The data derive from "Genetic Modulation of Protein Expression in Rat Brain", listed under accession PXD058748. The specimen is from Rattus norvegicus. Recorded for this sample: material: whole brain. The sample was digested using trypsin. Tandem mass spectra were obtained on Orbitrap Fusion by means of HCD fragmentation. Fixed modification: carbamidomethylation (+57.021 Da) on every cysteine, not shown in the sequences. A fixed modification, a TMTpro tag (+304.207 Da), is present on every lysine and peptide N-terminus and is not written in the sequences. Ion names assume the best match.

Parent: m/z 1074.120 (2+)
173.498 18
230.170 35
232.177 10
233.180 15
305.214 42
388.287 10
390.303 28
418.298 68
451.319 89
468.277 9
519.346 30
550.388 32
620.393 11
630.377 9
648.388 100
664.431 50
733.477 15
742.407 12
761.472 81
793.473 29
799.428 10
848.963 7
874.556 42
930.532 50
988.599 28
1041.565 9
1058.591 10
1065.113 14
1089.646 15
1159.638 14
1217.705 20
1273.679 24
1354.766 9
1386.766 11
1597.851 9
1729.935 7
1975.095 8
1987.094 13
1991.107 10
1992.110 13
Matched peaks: 451.319 y1; 550.388 y2; 664.431 y3; 793.473 y4; 930.532 y5; 1058.591 y6; 1159.638 y7; 1273.679 y8; 1386.766 y9; 1729.935 y12; 418.298 b1; 519.346 b2; 648.388 b3; 761.472 b4; 874.556 b5; 988.599 b6; 1089.646 b7; 1217.705 b8; 1354.766 b9; 742.407 b10(2+); 1597.851 b11; 799.428 b11(2+); 848.963 b12(2+); 1041.565 y6-17; 630.377 b3-18; 390.303 a1; 620.393 a3; 733.477 a4; 1065.113 precursor-18(2+); 305.214 whole tag
Best hit: LTEIINTQHENVK
Certainty: almost certain, 99%
Competing matches: n/a
Modified residues: only the fixed ones
Chemical formula: C82[13C]14H161N21[15N]4O29
Calculated monoisotopic mass: 2146.2243 Da
Explained intensity: 86%
Cleavages seen: 12 of 12
Protein's organism: Rattus norvegicus